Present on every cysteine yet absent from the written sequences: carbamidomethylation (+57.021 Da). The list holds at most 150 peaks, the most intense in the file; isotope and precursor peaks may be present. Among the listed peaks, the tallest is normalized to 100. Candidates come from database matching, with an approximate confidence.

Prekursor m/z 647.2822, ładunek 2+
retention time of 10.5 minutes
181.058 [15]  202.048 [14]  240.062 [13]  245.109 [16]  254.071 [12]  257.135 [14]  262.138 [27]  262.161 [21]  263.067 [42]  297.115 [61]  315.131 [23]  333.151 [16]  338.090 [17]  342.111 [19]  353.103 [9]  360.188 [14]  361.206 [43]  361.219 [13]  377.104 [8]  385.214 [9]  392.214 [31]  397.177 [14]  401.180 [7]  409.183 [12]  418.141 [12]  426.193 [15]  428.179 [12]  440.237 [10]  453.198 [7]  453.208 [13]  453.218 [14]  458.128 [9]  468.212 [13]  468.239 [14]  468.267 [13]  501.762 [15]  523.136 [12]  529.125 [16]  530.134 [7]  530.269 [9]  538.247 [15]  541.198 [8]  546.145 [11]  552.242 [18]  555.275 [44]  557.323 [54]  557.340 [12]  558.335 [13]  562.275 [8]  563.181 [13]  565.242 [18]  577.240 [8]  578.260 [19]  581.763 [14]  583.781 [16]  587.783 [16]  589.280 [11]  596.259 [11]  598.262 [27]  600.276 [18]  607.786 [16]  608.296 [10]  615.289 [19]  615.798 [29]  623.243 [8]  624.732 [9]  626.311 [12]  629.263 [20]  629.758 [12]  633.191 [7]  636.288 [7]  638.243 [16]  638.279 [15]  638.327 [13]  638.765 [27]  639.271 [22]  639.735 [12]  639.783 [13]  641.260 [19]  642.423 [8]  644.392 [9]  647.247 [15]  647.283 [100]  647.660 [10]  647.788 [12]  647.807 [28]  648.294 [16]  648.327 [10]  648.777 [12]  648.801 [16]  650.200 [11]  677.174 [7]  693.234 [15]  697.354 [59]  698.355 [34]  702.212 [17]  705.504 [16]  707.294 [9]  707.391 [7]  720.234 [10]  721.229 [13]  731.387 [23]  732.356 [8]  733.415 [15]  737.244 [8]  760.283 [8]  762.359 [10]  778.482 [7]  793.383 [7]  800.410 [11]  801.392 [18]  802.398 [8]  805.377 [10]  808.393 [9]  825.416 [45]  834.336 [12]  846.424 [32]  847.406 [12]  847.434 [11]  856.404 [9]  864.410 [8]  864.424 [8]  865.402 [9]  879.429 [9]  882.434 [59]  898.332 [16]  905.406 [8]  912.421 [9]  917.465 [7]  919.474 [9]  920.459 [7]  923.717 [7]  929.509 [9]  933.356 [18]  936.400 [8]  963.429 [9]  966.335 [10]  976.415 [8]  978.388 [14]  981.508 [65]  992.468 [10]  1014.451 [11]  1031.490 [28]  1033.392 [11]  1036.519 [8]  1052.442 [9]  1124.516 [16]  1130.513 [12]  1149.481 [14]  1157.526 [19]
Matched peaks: 262.138 = y2 +DK; 361.206 = y3 +V; 557.323 = y5 +PV; 731.387 = y7 +SS; 846.424 = y8 +D; 917.465 = y9 +A; 1031.490 = y10 +N; 263.067 = b2 +M[Oxidation]D; 377.104 = b3 +N; 563.181 = b5 +AD; 650.200 = b6 +S; 737.244 = b7 +S; 933.356 = b9 +PV; 245.109 = y2-NH3; 1014.451 = y10-NH3; 565.242 = y11-NH3²⁺; 546.145 = b5-NH3; 638.279 = parent-H2O²⁺; 638.765 = parent-NH3²⁺; 647.283 = parent²⁺; 639.271 = parent-NH3²⁺ iso1; 647.788 = parent²⁺ iso1; 648.294 = parent²⁺ iso2; 648.801 = parent²⁺ iso3; 847.434 = y8 iso1
Candidate sequences:
* M[Oxidation]DNADSSPVVDK (almost certain)
Modified residues: oxidation on M1 | Elemental formula: C51H84N14O23S | Calculated mass: 1292.5554 Da | Bonds covered: 8 of 11 | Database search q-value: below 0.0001 | Protein match: Kinectin (KTN1, Q86UP2) | Location: 237-248 | Taxon: Homo sapiens | Observed mass: 1292.550 Da | Residues whose order the peaks leave open: M1-D2, P8-V9, D11-K12

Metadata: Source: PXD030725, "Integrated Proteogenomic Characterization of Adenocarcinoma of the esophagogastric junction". The sample was sourced from Homo sapiens. Sample conditions: material: esophagogastric junction tissue. Cleavage enzyme: trypsin. Spectra were acquired on autoflex.